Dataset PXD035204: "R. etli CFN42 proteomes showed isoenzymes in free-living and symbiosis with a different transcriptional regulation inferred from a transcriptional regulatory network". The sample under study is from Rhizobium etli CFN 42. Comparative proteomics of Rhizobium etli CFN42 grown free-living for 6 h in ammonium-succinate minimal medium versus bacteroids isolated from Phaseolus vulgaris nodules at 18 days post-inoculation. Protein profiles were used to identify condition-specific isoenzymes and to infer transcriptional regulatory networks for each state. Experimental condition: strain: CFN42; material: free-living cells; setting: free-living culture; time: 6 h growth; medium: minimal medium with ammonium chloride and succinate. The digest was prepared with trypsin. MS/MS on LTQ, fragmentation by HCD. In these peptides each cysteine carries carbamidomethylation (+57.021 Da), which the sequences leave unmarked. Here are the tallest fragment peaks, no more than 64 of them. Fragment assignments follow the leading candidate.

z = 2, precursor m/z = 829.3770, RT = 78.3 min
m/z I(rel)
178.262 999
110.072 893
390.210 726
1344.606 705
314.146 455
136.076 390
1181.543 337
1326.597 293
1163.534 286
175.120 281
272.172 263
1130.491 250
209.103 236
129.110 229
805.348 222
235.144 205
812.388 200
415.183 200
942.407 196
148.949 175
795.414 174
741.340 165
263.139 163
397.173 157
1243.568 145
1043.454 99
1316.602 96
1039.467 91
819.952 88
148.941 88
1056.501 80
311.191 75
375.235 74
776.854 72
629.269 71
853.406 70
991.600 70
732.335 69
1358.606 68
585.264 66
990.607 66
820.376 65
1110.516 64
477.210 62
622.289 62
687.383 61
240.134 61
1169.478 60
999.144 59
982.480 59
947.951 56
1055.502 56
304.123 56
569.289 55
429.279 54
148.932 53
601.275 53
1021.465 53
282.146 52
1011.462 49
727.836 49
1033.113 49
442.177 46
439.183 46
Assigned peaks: {"110.072": "H immonium", "136.076": "Y immonium", "209.103": "int(HA)", "282.146": "b3-H2O", "314.146": "y3", "397.173": "b4-H2O", "415.183": "b4", "477.210": "y4", "601.275": "y6-H2O", "622.289": "y12²⁺", "732.335": "b14-H2O²⁺", "741.340": "b14²⁺", "776.854": "b15²⁺", "805.348": "y8", "820.376": "precursor-H2O²⁺", "853.406": "b8", "942.407": "y9", "1021.465": "b10-H2O", "1039.467": "b10", "1043.454": "y10", "1110.516": "b11", "1130.491": "y11", "1163.534": "b12-H2O", "1181.543": "b12", "1243.568": "y12", "1326.597": "b13-H2O", "1344.606": "b13", "1358.606": "y13"}
Rank 1: EGLDLSTHGEAAYHAS [99%]
Modifications: none
Molecular formula: C70H104N20O27
Calculated monoisotopic mass: 1656.7380 Da
Precursor error: +0.9 ppm
Share of listed intensity explained: 53%
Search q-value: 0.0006